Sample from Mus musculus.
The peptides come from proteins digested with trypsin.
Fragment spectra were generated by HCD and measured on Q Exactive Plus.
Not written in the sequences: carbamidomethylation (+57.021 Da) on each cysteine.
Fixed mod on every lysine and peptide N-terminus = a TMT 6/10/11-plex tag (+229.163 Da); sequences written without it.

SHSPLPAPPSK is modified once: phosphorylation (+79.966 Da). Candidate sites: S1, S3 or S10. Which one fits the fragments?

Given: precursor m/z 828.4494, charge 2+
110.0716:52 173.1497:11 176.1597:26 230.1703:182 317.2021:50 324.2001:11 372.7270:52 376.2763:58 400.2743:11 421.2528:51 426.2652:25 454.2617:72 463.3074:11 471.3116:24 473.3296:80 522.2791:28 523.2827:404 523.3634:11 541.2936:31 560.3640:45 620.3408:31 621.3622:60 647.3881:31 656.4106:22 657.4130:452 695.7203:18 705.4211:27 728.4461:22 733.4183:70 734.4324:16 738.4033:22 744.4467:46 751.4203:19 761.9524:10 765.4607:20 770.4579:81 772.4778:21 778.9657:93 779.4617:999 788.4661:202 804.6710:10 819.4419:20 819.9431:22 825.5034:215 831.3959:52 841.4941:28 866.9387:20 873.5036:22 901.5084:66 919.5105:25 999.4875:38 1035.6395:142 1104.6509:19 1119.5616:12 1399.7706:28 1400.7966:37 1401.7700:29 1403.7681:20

Ion(s) b1 at 317.2021 and b2 at 454.2617: match for S3, no match for S1. What is seen for y4 at 657.4130, y6 at 825.5034 and y8 at 1035.6395 fits S3 and does not fit S10. The modification resides on S3; written in full, SHS[+79.9663]PLPAPPSK.

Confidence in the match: 99%
Peak assignments: 376.2763 (y1), 463.3074 (y2), 560.3640 (y3), 657.4130 (y4), 728.4461 (y5), 825.5034 (y6), 1035.6395 (y8), 317.2021 (b1), 454.2617 (b2), 831.3959 (b5), 999.4875 (b7), 1104.6509 (y9-H3PO4), 621.3622 (y10-H3PO4++), 523.2827 (b3-H3PO4), 620.3408 (b4-H3PO4), 733.4183 (b5-H3PO4), 901.5084 (b7-H3PO4), 426.2652 (a2), 779.4617 (precursor-H3PO4++), 819.4419 (precursor-H2O++), 819.9431 (precursor-NH3++), 110.0716 (immonium H), 230.1703 (whole tag)